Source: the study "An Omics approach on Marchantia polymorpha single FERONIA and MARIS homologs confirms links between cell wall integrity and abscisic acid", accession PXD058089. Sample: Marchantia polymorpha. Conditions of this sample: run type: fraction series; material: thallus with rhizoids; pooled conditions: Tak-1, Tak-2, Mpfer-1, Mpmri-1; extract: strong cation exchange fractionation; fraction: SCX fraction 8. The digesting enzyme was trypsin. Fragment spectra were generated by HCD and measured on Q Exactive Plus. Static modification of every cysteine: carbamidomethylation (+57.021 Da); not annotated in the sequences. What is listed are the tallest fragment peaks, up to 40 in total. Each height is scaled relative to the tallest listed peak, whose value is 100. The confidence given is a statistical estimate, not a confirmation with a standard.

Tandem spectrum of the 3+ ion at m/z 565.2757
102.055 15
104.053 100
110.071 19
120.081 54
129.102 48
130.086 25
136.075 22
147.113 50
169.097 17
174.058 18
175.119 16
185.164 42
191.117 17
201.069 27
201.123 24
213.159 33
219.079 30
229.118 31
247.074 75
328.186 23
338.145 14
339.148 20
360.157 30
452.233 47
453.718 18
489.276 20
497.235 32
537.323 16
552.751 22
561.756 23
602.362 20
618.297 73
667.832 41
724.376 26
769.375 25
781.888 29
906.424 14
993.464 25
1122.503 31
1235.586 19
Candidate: MDLVIESHDSSFSVK, confident, 99%
Theoretical neutral mass: 1692.8029 Da
Error: +1.4 ppm
Bonds covered: 9 of 14
Precursor neutral mass: 1692.805 Da
Order not fixed by the main ion series: D9-V14
Annotation:
y1 147.113
y7 769.375
y8 906.424
y8 2+ 453.718
y9 993.464
y9 2+ 497.235
y10 1122.503
y10 2+ 561.756
y11 1235.586
y11 2+ 618.297
y12 2+ 667.832
y13 2+ 724.376
y14 2+ 781.888
b2 247.074
b3 360.157
y1-H2O 129.102
y1-NH3 130.086
y10-H2O 2+ 552.751
a2 219.079
LV-CO internal 185.164
DL-CO internal 201.123
LV internal 213.159
DL internal 229.118
DLV internal 328.186
Imm-E 102.055
Imm-M 104.053
Imm-H 110.071
Imm-F 120.081